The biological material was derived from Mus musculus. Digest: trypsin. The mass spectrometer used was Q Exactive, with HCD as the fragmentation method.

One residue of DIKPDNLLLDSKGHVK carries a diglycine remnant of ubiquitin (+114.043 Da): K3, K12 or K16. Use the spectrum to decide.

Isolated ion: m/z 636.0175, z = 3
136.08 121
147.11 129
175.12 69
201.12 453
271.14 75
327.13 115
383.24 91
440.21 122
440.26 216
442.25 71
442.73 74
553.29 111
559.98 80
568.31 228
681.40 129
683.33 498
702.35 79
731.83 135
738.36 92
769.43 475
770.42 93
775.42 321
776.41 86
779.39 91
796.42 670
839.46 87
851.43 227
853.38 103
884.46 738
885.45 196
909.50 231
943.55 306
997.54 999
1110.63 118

K12 carries the modification: DIKPDNLLLDSK(gg)GHVK. The evidence from y1 at 147.11, y3 at 383.24 and y4 at 440.26 fits K12 and not K16. A fit to b7 at 796.42, y7 at 884.46 and y8 at 997.54 is obtained with K12 and not with K3.

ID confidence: 99%
Fragment annotation: 147.11 y1 | 201.12 a2 | 327.13 int PDN | 383.24 y3 | 440.26 y4 | 442.73 y7^2 | 553.29 int PDNLL | 559.98 y14^3 | 683.33 b6 | 769.43 y6 | 775.42 y13^2 | 779.39 b7-NH3 | 796.42 b7 | 839.46 y14^2 | 884.46 y7 | 909.50 b8 | 997.54 y8 | 1110.63 y9